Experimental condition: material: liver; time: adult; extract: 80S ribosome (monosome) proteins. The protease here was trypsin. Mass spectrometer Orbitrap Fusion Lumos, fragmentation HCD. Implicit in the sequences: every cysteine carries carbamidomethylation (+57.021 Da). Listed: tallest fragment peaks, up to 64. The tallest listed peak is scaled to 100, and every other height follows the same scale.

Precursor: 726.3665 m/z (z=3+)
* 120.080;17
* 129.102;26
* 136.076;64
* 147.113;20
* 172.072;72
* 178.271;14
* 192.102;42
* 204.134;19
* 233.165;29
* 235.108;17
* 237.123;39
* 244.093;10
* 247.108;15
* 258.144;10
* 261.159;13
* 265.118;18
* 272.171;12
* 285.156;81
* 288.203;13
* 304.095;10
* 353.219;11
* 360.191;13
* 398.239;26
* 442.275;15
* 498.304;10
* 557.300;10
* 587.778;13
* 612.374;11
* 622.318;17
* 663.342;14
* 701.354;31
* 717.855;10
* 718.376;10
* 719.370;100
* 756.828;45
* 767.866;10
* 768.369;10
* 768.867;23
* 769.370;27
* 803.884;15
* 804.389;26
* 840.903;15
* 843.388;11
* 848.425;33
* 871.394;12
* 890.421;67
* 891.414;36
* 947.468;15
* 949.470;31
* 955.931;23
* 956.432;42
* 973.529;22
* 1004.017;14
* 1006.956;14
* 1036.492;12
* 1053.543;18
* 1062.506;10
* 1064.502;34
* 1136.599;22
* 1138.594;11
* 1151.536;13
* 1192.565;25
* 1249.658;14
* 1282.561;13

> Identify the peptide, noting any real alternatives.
{"(carb)-QLIVGVNKMDSTEPPYSQK": "good, 90%"}

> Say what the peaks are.
y1-H2O = 129.102, immonium Y = 136.076, y1 = 147.113, b1 = 172.072, y2-NH3 = 258.144, b2 = 285.156, y6 2+ = 360.191, b3 = 398.239, y5 = 622.318, y6-H2O = 701.354, y6 = 719.370, y14-NH3 2+ = 803.884, y14-NH3 2+ iso1 = 804.389, y15 2+ = 840.903, y7 = 848.425, y16 2+ = 890.421, y8 = 949.470, y9 = 1036.492, y10 = 1151.536, y11 = 1282.561

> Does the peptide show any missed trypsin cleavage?
Missed after K8; count 1.